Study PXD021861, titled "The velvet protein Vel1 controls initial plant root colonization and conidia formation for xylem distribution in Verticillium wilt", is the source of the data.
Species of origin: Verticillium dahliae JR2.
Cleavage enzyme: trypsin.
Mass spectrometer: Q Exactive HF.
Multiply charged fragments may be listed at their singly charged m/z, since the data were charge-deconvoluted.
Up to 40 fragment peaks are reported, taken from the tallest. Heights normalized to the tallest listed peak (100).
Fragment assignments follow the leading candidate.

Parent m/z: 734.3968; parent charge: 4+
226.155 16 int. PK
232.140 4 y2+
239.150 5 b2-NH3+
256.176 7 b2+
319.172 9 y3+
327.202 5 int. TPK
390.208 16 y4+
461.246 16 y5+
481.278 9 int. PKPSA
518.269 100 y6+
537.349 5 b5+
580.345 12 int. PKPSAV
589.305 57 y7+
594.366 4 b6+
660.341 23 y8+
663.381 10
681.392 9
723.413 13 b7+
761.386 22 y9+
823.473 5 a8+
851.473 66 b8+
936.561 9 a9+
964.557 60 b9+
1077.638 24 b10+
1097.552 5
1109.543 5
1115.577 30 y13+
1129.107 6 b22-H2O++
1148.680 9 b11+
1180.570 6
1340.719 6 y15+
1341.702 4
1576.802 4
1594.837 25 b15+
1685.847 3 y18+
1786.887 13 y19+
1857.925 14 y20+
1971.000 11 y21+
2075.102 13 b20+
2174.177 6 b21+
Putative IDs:
#1 VRPIAGEQILATDETPKPSAVTAAGAASGR, confident, 99%
Monoisotopic mass: 2933.5570 Da | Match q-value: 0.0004 | Observed mass: 2933.558 Da | Order not shown by the fragments: V1-R2, P3-A5, D13-T15, P16-K17, P18-A20, G29-R30